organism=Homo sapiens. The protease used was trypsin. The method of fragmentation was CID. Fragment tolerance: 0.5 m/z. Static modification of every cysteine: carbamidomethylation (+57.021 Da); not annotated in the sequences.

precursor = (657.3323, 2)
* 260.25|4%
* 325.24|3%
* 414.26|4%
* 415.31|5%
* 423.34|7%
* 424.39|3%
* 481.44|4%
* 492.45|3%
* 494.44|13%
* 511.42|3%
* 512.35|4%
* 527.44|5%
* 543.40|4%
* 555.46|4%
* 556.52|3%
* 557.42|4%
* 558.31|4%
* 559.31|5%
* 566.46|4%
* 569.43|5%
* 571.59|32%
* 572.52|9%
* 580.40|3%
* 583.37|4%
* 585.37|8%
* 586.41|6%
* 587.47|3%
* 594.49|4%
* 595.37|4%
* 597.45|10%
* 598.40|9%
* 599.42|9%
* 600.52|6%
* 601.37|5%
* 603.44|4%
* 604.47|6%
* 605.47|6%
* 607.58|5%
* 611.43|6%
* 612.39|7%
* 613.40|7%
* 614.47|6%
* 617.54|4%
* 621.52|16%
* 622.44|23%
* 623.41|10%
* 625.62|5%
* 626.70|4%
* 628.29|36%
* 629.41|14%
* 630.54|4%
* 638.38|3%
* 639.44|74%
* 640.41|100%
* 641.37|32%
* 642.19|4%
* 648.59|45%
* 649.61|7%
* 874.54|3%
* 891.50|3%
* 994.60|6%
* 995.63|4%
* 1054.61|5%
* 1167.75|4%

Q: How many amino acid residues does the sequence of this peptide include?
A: It has 11 residues.

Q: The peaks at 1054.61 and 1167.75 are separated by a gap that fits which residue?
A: Measured gap 113.14 versus residue mass 113.08: a match to leucine or isoleucine (L/I).

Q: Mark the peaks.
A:
- y2, 260.25
- y3, 423.34
- y4, 494.44
- y5, 607.58
- y8, 994.60
- y9^2, 571.59
- b8, 891.50
- b9, 1054.61
- b10, 1167.75
- b8-17, 874.54
- parent-18^2, 648.59
- y8+i, 995.63

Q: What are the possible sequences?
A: ATM[Oxidation]CNLLAYLK, probability 99%

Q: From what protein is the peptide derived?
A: Interferon-induced protein with tetratricopeptide repeats 2 (IFIT2, P09913), residues 51 to 61.

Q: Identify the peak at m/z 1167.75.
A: Assignment for m/z 1167.75: b10, i.e. the first 10 residues (ATMCNLLAYL), charge 1+.

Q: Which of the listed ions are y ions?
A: y2, y3, y4, y5, y8 and y9.

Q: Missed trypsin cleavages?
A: Zero missed sites.